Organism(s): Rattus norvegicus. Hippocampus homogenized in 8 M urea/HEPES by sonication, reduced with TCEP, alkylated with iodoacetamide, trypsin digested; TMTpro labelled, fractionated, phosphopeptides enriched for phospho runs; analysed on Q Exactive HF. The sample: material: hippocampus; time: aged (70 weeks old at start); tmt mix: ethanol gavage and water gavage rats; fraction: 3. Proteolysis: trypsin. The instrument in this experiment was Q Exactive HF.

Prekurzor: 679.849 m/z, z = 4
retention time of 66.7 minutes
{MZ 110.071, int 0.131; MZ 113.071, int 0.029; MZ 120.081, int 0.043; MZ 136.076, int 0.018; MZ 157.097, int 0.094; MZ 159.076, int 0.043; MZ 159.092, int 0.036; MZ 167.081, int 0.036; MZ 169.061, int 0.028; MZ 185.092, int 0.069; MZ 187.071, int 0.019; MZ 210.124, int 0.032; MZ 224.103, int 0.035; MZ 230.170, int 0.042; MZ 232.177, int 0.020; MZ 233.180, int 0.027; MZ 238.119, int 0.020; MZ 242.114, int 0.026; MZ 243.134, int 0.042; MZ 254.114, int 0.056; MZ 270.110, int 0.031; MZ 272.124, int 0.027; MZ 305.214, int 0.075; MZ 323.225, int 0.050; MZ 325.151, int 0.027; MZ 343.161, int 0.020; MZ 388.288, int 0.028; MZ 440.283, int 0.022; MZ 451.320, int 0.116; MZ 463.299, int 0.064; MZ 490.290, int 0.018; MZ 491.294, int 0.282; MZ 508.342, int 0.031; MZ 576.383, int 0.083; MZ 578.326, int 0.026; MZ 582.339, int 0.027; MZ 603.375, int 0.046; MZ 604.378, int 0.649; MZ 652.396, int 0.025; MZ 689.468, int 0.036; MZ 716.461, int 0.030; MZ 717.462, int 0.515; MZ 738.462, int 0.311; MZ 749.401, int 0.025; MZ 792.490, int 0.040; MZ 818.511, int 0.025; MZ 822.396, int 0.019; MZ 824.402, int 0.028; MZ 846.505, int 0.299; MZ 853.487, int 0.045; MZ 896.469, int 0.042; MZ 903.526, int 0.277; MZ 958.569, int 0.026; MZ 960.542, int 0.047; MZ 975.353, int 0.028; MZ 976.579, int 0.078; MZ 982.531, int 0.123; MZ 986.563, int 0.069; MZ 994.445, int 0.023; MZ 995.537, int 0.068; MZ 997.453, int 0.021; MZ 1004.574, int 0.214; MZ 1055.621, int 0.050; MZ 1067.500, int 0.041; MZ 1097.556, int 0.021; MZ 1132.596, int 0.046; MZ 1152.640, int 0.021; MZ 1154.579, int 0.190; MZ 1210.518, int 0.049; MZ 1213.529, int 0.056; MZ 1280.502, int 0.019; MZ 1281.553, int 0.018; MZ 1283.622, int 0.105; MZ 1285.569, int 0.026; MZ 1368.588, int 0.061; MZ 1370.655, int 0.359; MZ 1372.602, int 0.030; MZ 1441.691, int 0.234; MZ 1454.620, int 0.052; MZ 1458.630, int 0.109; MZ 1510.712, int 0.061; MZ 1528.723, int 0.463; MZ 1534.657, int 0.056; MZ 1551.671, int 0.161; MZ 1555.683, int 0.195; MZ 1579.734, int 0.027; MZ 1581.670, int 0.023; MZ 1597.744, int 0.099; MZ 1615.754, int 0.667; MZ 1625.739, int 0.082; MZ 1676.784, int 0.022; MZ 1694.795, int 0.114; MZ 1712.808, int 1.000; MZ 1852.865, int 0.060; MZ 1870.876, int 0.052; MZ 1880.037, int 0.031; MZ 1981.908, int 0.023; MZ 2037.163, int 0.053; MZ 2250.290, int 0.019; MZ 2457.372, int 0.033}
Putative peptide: [+304.2071]-WLLEGTPSSASEGDEDMRK[+304.2071] [99%]
Elemental formula: C104[13C]14H188N26[15N]4O40S | Calculated monoisotopic mass: 2715.3671 Da | Matched intensity: 75% | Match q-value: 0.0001 | Source protein: Paralemmin-1 (Palm, Q920Q0) | Position in protein: 54-72 | Taxon: Rattus norvegicus | Measured neutral mass: 2715.367 Da | Residues whose order the peaks leave open: M17-R18
Fragment assignments:
internal PS-28 157.097
internal GT 159.076
immonium W 159.092
internal PS-18 167.081
internal EG-18 169.061
internal PS 185.092
internal EG 187.071
internal LE 243.134
internal PSS-18 254.114
internal PSS 272.124
whole tag 305.214
internal GTPS 343.161
y1 451.320
a1 463.299
b1 491.294
a2 576.383
b2 604.378
a3 689.468
b3 717.462
y3 738.462
a4 818.511
b4 846.505
y4 853.487
b5 903.526
a6 976.579
y5 982.531
b6-18 986.563
b6 1004.574
y6 1097.556
y7 1154.579
y8 1283.622
y9 1370.655
y10 1441.691
y11-18 1510.712
y11 1528.723
y12-18 1597.744
y12 1615.754
y13-18 1694.795
y13 1712.808
y15-18 1852.865
y15 1870.876
y16-18 1981.908